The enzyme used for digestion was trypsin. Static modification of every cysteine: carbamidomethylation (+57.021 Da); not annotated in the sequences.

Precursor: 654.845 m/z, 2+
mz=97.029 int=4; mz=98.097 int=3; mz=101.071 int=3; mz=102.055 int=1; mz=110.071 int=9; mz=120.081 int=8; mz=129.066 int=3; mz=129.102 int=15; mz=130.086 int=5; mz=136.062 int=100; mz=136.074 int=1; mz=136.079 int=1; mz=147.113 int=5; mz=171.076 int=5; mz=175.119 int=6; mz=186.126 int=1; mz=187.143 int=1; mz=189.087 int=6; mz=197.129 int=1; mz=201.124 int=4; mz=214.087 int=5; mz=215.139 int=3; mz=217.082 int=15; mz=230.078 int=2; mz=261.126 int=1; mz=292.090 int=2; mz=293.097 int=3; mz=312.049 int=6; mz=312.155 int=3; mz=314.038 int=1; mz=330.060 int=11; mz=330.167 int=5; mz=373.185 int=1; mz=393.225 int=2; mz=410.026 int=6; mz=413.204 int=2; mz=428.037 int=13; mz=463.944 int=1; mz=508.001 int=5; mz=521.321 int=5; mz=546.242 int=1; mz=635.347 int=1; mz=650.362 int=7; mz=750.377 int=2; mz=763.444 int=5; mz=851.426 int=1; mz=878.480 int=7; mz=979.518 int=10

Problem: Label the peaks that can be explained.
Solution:
- 102.06: immonium E
- 120.08: immonium F
- 129.10: y1-H2O
- 130.09: y1-NH3
- 147.11: y1
- 189.09: a2
- 217.08: b2
- 312.16: b3-H2O
- 330.17: b3
- 413.20: b4-H2O
- 521.32: y4
- 546.24: b5
- 650.36: y5
- 763.44: y6
- 878.48: y7
- 979.52: y8

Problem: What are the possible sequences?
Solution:
* TDITDLEAFRK: 0.99